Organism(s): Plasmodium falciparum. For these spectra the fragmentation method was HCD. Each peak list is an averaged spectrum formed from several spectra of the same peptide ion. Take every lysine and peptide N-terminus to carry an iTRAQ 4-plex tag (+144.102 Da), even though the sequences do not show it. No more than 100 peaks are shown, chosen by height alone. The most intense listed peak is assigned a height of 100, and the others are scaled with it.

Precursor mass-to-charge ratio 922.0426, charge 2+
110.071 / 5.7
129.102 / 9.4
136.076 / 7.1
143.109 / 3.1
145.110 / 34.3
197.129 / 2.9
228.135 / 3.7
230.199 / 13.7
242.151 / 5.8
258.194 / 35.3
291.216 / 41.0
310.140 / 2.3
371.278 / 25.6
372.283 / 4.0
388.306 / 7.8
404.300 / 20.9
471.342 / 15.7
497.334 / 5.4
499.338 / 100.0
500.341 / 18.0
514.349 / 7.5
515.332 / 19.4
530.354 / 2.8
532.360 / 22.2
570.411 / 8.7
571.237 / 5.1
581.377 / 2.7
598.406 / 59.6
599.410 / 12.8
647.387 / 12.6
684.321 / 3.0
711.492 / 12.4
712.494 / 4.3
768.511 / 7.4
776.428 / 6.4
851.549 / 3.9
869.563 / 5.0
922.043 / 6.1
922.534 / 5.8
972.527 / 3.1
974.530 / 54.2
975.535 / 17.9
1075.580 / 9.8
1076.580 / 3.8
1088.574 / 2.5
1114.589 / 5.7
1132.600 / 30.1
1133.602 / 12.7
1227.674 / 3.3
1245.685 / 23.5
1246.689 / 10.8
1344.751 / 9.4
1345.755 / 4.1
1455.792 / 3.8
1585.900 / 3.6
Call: IIQVLGTPTEDQLK, probability 0.99
Calculated monoisotopic mass: 1842.0706 Da; Bond coverage: 12 of 13; Residues the ladder does not order: P8-T9
Ions assigned: 145.110 intact tag, 228.135 int. QV, 230.199 a1, 242.151 int. IQ, 258.194 b1, 291.216 y1, 371.278 b2, 372.283 b2 iso1, 404.300 y2, 471.342 a3, 499.338 b3, 500.341 b3 iso1, 514.349 y3-H2O, 515.332 y3-NH3, 532.360 y3, 570.411 a4, 571.237 int. PTEDQ, 581.377 b4-NH3, 598.406 b4, 599.410 b4 iso1, 647.387 y4, 684.321 int. PTEDQL, 711.492 b5, 712.494 b5 iso1, 768.511 b6, 776.428 y5, 851.549 b7-H2O, 869.563 b7, 922.043 precursor 2+, 922.534 precursor 2+ iso1, 974.530 y7, 975.535 y7 iso1, 1075.580 y8, 1076.580 y8 iso1, 1114.589 y9-H2O, 1132.600 y9, 1133.602 y9 iso1, 1227.674 y10-H2O, 1245.685 y10, 1246.689 y10 iso1, 1344.751 y11, 1345.755 y11 iso1, 1455.792 y12-NH3, 1585.900 y13